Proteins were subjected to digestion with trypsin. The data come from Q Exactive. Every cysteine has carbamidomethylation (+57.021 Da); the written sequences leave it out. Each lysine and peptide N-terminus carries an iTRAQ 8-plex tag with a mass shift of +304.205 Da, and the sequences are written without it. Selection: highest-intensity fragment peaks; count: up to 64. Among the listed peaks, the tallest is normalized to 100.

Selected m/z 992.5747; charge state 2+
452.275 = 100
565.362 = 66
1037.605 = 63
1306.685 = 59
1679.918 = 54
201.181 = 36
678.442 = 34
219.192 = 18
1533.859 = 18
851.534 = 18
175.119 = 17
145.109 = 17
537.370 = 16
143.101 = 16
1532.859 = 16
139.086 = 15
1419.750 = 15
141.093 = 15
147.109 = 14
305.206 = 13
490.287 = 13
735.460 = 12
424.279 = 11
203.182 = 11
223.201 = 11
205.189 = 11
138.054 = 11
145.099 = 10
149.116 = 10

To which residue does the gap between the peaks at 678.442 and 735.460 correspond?
The observed gap, 57.018, agrees with the residue mass of glycine (G), 57.021.

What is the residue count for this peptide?
A total of 12 residues.

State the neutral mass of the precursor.
Taking the proton mass 1.00728 off the m/z and then multiplying by 2 gives 1983.135 Da.

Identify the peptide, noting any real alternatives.
FLIGPDGEPFKR
P(correct): 99%

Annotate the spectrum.
ion	m/z
y(1)	175.119
y(4)	851.534
y(6)	1037.605
y(9)	1306.685
y(10)	1419.750
y(11)	1532.859
b(1)	452.275
b(2)	565.362
b(3)	678.442
b(4)	735.460
a(1)	424.279
a(2)	537.370
y(11) M+1	1533.859

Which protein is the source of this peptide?
Glutathione peroxidase (B5AAW7), residues 158 to 169 (not unique: other genes encoding it, 2).

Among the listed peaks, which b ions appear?
b1, b2, b3 and b4.

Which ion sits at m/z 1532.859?
The peak at m/z 1532.859 comes from y(11), that is, the last 11 residues (LIGPDGEPFKR), charge 1+.